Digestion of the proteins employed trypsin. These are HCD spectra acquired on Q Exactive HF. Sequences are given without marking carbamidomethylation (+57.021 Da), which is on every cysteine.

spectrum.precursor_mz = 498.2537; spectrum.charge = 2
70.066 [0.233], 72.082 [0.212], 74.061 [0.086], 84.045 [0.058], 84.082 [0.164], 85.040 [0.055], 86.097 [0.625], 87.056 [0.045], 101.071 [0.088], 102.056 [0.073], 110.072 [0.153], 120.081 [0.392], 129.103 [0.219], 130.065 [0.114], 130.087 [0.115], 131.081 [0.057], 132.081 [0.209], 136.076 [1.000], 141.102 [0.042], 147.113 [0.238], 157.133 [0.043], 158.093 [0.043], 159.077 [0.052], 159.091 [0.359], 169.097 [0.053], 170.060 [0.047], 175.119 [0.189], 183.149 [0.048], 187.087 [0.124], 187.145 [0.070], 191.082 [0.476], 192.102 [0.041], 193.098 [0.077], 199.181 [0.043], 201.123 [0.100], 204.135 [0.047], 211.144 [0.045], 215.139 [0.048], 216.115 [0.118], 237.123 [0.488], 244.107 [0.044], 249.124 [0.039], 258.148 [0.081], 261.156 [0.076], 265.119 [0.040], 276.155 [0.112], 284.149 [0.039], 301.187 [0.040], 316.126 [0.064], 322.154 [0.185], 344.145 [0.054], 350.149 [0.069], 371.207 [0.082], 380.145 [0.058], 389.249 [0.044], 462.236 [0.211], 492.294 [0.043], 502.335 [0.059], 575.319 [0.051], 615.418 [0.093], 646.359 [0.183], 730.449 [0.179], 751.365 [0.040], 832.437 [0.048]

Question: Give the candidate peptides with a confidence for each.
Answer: YWAIWEK, 99%

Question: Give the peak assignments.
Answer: 84.045 = immonium E-H2O; 84.082 = immonium K-NH3; 86.097 = immonium L/I; 102.056 = immonium E; 129.103 = y1-H2O; 130.087 = y1-NH3; 136.076 = immonium Y; 147.113 = y1; 159.091 = immonium W; 258.148 = y2-H2O; 276.155 = y2; 322.154 = a2; 350.149 = b2; 371.207 = internal-WAI; 462.236 = y3; 575.319 = y4; 646.359 = y5; 832.437 = y6

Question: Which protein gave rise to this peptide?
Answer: Pre-mRNA-splicing factor ATP-dependent RNA helicase ddx-15 (ddx-15, Q20875, Caenorhabditis elegans), residues 66 to 72.